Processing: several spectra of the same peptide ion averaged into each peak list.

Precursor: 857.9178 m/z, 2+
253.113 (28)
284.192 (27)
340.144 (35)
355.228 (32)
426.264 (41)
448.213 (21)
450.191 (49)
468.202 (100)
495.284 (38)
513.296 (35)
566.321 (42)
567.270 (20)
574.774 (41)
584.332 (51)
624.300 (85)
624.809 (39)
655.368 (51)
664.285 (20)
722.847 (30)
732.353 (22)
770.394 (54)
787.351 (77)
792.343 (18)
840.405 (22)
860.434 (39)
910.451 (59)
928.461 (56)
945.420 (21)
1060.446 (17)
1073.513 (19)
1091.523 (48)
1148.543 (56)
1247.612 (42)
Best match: LVAAASAADSAYGVQSSF (almost certain, 99%)
Elemental formula: C75H115N19O27
Calculated mass: 1713.8210 Da
Interpreted peaks:
253.113 (28) <y2>
284.192 (27) <b3>
340.144 (35) <y3>
355.228 (32) <b4>
426.264 (41) <b5>
448.213 (21) <internal-YGVQ>
450.191 (49) <y4-H2O>
468.202 (100) <y4>
495.284 (38) <b6-H2O>
513.296 (35) <b6>
566.321 (42) <b7-H2O>
567.270 (20) <y5>
574.774 (41) <?>
584.332 (51) <b7>
624.300 (85) <?>
624.809 (39) <?>
655.368 (51) <b8>
664.285 (20) <?>
722.847 (30) <?>
732.353 (22) <?>
770.394 (54) <b9>
787.351 (77) <y7>
792.343 (18) <?>
840.405 (22) <?>
860.434 (39) <?>
910.451 (59) <b11-H2O>
928.461 (56) <b11>
945.420 (21) <y9>
1060.446 (17) <y10>
1073.513 (19) <b12-H2O>
1091.523 (48) <b12>
1148.543 (56) <b13>
1247.612 (42) <b14>

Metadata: Derived from Zea mays. Fragmented by CID.